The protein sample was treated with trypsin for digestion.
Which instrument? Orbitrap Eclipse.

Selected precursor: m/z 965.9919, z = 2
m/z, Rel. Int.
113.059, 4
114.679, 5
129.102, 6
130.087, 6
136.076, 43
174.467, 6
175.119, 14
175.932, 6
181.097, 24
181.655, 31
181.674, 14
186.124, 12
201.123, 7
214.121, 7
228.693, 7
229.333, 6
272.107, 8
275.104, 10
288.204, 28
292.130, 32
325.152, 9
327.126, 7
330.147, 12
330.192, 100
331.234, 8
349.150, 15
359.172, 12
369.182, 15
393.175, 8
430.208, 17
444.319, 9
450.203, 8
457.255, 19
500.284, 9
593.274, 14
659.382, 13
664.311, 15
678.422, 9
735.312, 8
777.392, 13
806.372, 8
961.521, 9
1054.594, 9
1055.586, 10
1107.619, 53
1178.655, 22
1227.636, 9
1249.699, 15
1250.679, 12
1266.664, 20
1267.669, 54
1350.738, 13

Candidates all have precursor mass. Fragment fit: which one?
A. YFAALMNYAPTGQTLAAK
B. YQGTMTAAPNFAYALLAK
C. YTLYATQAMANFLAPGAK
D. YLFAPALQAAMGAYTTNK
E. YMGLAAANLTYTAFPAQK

Choose B, YQGTMTAAPNFAYALLAK.

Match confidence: firm
Peak identities: 331.234 y3 | 444.319 y4 | 678.422 y6 | 1107.619 y10 | 1178.655 y11 | 1249.699 y12 | 1350.738 y13 | 292.130 b2 | 349.150 b3 | 450.203 b4 | 129.102 y1-H2O | 130.087 y1-NH3 | 201.123 y2-NH3 | 275.104 b2-NH3 | 735.312 b7-H2O | 359.172 int(PNF) | 430.208 int(APNF) | 593.274 int(PNFAY) | 664.311 int(PNFAYA) | 136.076 imm. Y